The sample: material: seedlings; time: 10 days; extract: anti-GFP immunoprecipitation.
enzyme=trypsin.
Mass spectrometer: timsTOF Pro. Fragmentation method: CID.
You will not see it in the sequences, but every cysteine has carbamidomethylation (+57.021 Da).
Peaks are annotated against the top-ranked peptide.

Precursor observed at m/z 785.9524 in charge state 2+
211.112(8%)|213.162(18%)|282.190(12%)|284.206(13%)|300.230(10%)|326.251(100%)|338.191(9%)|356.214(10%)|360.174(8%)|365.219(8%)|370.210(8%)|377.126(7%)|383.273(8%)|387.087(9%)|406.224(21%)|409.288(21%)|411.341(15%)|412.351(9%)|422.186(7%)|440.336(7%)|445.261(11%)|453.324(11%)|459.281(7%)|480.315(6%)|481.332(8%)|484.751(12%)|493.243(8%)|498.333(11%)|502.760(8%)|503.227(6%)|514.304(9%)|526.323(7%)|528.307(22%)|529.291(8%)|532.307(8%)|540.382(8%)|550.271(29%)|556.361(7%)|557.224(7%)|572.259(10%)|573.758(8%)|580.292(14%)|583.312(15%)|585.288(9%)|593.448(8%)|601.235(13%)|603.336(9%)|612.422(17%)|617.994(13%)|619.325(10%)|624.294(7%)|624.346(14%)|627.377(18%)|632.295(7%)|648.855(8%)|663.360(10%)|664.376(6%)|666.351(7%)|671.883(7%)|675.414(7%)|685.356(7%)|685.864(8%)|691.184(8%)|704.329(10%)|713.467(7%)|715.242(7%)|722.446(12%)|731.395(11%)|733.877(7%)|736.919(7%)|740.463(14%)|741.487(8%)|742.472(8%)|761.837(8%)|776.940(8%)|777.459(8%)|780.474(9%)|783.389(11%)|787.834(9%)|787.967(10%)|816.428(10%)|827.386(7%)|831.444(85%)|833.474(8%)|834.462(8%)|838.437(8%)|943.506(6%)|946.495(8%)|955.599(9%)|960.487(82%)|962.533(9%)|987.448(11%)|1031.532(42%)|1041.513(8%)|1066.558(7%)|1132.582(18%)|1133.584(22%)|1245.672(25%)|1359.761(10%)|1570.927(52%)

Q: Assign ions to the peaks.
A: 493.243 y4, 550.271 y5 +G, 663.360 y6 +I, 831.444 y8 +PA, 960.487 y9 +E, 1031.532 y10 +A, 1132.582 y11 +T, 1245.672 y12 +I, 213.162 b2 +VI, 326.251 b3 +L, 540.382 b5 +IT, 740.463 b7 +AE, 722.446 b7-H2O, 776.940 precursor-H2O²⁺, 1133.584 y11 M+1

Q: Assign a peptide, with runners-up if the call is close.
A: VILITAEPAIGSCVK [99%]

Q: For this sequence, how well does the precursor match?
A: theoretical_mz=785.9473; error=+6.5 ppm.